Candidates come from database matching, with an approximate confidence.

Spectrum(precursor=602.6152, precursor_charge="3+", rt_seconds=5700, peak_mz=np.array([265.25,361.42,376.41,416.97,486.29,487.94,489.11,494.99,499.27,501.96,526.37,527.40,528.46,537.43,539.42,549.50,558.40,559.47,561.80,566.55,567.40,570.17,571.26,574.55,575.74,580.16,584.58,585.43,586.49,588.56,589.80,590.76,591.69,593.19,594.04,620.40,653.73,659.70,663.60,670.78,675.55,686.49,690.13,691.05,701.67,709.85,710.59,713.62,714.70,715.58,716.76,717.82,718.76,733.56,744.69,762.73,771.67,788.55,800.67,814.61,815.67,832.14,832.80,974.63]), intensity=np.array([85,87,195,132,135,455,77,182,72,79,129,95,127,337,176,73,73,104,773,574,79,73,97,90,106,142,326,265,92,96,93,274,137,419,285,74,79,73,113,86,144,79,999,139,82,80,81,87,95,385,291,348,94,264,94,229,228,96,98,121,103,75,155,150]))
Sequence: TYLGNALVC[Propionamide]TC[Carbamidomethyl]YGGSR
Probability: 90%
Elemental formula: C76H120N22O25S2
Theoretical neutral mass: 1804.8236 Da
Error: +0.1 ppm
Bonds covered: 9 of 15
Protein: Fibronectin (FN1, P02751)
Residues: 68-83
Measured neutral mass: 1804.824 Da
Residues the ladder does not order: T1-Y2, L3-G4, C9-C11, G14-R16
Peak identities: 265.25 (b2) | 376.41 (y4) | 416.97 (b8^2) | 487.94 (y8^2) | 494.99 (b9-H2O^2) | 537.43 (y9^2) | 539.42 (y5) | 549.50 (b5) | 620.40 (b6) | 686.49 (y12^2) | 733.56 (b7) | 744.69 (b13^2) | 771.67 (y14^2) | 814.61 (b8-H2O) | 974.63 (y8)

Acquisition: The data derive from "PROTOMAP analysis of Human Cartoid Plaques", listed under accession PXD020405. Source organism: Homo sapiens. Sample conditions: material: carotid atherosclerotic plaque tissue; clinical group: carotid atherosclerosis; method: SDS-PAGE in-gel tryptic digest, label-free LC-MS/MS; fraction: gel band 2. Peptides were produced with trypsin as the protease. The spectra were recorded with CID fragmentation. Fragment tolerance: 0.5 m/z.